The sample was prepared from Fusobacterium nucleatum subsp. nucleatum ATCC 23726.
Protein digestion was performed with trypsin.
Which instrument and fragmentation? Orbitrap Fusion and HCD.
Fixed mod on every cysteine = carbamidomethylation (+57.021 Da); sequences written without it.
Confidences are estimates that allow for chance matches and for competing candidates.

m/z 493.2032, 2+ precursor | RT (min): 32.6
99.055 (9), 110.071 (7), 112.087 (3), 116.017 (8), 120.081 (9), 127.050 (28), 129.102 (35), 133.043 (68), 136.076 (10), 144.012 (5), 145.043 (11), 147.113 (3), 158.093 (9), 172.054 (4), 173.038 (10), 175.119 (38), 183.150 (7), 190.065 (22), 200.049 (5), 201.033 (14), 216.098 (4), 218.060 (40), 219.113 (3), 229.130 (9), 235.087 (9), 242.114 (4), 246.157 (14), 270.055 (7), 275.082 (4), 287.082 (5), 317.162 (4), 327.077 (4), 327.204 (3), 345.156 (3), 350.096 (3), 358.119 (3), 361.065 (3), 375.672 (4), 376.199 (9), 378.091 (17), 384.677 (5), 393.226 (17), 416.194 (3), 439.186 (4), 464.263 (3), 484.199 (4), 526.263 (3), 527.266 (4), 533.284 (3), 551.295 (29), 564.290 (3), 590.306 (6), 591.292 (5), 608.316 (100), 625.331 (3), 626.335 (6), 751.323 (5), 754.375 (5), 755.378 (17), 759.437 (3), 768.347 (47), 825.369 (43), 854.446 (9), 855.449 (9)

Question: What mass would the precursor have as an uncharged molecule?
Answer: From (m/z − 1.00728) × 2 we get 984.392 Da.

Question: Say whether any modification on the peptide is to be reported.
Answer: No reportable modification.

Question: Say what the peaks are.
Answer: {"y1": 175.119, "y2": 246.157, "y3": 393.226, "y5": 551.295, "y6": 608.316, "y7": 768.347, "y7^2": 384.677, "y8": 825.369, "b2": 218.060, "b3": 378.091, "y1-17": 158.093, "y2-17": 229.130, "y3-17": 376.199, "y5-18": 533.284, "y6-18": 590.306, "y6-17": 591.292, "y7-17": 751.323, "y7-18^2": 375.672, "b2-18": 200.049, "a1": 133.043, "a2": 190.065, "a3": 350.096, "prec-18^2": 484.199, "internal GGT": 216.098, "internal FA": 219.113, "internal GCG": 275.082, "immonium R-17": 112.087, "immonium F": 120.081}

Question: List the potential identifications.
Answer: CGCGGTFAR (confident, 99%)

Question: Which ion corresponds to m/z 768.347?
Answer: It is y7 at m/z 768.347: the last 7 residues (CGGTFAR), charge 1+.

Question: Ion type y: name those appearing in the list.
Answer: y1, y2, y3, y5, y6, y7 and y8.

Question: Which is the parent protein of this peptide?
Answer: Cysteine--tRNA ligase (cysS, D5RB72), residues 245 to 253.